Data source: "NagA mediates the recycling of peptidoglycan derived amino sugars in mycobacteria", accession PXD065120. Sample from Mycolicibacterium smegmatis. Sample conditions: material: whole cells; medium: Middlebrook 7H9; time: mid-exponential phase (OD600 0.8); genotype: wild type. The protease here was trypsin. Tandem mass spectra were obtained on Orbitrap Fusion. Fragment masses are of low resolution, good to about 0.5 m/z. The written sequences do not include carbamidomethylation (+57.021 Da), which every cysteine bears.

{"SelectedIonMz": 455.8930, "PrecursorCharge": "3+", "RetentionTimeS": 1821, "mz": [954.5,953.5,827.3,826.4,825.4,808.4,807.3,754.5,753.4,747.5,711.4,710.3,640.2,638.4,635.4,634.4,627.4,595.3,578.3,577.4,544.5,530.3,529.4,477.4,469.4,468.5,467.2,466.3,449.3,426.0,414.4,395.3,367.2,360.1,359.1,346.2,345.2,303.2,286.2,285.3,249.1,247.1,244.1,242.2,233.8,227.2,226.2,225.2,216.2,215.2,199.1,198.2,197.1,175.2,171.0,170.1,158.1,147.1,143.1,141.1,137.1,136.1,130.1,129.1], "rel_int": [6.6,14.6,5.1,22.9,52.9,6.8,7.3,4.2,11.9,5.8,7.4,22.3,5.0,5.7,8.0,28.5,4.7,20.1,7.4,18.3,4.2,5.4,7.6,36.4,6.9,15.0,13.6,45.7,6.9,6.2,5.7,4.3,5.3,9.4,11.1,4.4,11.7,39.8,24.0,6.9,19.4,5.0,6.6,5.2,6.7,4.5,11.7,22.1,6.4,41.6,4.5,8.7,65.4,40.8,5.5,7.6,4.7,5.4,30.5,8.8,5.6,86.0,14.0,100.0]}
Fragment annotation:
175.2: y1
303.2: y2
466.3: y3
233.8: y3++
595.3: y4
710.3: y5
825.4: y6
953.5: y7
477.4: y7++
158.1: y1-NH3
285.3: y2-H2O
286.2: y2-NH3
577.4: y4-H2O
807.3: y6-H2O
468.5: y7-H2O++
225.2: b2-H2O
395.3: b4-H2O
753.4: b7-H2O
215.2: a2
136.1: Y immonium
467.2: y3 M+1
711.4: y5 M+1
754.5: b7-H2O M+1
826.4: y6 M+1
954.5: y7 M+1
Peptide candidates:
1. ELGLKDDEYQR (confident, 99%)
Molecular formula: C58H92N16O22 | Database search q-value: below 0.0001 | From protein: Phosphoribosylformylglycinamidine synthase subunit PurL (purL, I7GEW9) | Protein positions: 27-37 | Species: Mycolicibacterium smegmatis | Precursor neutral mass: 1364.657 Da | Residues the ladder does not order: E1-L4